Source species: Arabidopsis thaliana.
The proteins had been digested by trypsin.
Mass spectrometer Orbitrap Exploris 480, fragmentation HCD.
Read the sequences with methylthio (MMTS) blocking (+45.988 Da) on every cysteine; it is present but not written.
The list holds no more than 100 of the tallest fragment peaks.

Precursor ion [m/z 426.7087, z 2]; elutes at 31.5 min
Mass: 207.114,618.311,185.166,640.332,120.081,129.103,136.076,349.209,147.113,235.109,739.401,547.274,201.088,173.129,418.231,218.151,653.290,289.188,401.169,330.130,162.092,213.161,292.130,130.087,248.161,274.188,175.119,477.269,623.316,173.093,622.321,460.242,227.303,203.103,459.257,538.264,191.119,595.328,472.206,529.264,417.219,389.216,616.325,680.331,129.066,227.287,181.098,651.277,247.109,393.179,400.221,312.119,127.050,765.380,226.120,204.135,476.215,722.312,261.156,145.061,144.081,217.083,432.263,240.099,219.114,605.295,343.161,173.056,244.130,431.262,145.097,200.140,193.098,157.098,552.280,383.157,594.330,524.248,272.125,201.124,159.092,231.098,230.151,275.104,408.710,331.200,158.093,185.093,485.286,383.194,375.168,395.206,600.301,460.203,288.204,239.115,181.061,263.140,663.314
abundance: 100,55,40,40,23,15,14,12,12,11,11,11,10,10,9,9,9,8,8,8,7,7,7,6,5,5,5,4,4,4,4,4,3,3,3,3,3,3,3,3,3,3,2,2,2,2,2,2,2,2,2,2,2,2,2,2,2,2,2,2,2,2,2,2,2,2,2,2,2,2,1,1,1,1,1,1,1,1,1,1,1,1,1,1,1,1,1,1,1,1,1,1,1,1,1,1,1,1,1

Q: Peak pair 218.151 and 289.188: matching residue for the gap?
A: Here the gap is 71.037, a match for alanine (A) with its residue mass of 71.037.

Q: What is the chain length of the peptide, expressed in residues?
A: Residue count: 8.

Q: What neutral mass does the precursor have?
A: With 1.00728 as the proton mass, (m/z − 1.00728) × 2 = 851.403 Da.

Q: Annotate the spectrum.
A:
147.113 → y1
218.151 → y2
289.188 → y3
418.231 → y4
547.274 → y5
618.311 → y6
765.380 → y7
383.194 → y7(2+)
235.109 → b2
129.103 → y1-H2O
130.087 → y1-NH3
200.140 → y2-H2O
201.124 → y2-NH3
400.221 → y4-H2O
529.264 → y5-H2O
600.301 → y6-H2O
207.114 → a2
173.093 → internal-AE-CO
191.119 → internal-FA-CO
201.088 → internal-AE
219.114 → internal-FA
272.125 → internal-EAA
312.119 → internal-AEE-H2O
330.130 → internal-AEE
401.169 → internal-AEEA
120.081 → immonium F

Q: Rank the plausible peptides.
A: SFAEEAAK
Confidence: 99%
Other contenders: none close